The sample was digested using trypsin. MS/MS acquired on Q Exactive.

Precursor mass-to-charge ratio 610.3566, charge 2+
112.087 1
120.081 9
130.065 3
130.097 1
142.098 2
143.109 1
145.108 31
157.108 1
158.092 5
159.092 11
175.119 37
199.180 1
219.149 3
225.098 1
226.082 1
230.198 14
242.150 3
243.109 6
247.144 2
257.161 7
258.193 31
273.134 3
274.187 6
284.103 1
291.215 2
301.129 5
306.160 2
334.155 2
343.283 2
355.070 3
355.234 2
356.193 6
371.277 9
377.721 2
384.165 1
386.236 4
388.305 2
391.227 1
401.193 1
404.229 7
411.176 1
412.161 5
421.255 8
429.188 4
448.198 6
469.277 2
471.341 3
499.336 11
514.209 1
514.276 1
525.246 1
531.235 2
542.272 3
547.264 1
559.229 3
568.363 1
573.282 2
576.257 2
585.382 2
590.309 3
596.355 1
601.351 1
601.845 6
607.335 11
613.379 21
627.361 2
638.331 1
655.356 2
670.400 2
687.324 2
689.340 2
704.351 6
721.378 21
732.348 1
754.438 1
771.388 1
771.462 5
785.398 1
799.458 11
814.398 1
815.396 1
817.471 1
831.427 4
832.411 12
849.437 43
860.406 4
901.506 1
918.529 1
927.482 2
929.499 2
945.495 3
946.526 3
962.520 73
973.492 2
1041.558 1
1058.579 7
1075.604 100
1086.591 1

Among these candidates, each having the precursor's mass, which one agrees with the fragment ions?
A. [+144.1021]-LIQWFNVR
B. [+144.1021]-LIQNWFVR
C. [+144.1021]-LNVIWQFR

Choice B ([+144.1021]-LIQNWFVR).

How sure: 99%
Ions assigned:
112.087 → Imm-R-NH3
120.081 → Imm-F
145.108 → intact tag
157.108 → y1-H2O
158.092 → y1-NH3
159.092 → Imm-W
175.119 → y1
219.149 → int(FV-CO)
230.198 → a1
242.150 → int(IQ)
243.109 → int(QN)
247.144 → int(FV)
257.161 → y2-NH3
258.193 → b1
273.134 → int(NW-CO)
274.187 → y2
301.129 → int(NW)
306.160 → int(WF-CO)
334.155 → int(WF)
343.283 → a2
356.193 → int(IQN)
371.277 → b2
404.229 → y3-NH3
421.255 → y3
429.188 → int(QNW)
448.198 → int(NWF)
471.341 → a3
499.336 → b3
542.272 → int(IQNW)
547.264 → int(NWFV)
576.257 → int(QNWF)
585.382 → a4
590.309 → y4-NH3
596.355 → b4-NH3
601.351 → precursor-H2O^2+
601.845 → precursor-NH3^2+
607.335 → y4
613.379 → b4
704.351 → y5-NH3
721.378 → y5
771.462 → a5
799.458 → b5
832.411 → y6-NH3
849.437 → y6
918.529 → a6
929.499 → b6-NH3
945.495 → y7-NH3
946.526 → b6
962.520 → y7